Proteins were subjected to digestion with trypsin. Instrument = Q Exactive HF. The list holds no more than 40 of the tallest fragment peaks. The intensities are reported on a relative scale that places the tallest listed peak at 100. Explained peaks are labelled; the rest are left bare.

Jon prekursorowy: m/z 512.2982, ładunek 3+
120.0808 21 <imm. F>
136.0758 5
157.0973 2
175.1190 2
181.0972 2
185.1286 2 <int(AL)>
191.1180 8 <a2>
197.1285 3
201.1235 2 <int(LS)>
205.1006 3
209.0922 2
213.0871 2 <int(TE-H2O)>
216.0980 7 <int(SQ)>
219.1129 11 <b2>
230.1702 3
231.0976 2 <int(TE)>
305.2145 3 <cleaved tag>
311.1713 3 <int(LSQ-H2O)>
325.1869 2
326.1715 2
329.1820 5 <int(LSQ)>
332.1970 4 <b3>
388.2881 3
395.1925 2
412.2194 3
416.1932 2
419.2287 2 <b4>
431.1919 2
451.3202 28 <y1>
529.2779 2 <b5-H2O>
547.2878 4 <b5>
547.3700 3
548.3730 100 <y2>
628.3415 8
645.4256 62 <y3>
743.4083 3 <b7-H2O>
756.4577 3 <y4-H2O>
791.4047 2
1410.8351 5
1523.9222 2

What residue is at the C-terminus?
K, that is, lysine.

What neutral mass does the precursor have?
Take the m/z, subtract 1.00728, multiply what remains by 3, and you get 1533.873 Da.

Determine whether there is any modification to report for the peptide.
Modified: yes (a TMTpro tag on K11).

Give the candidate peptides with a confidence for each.
FALSQLTEPPK(tmtpro)
Reliability: very high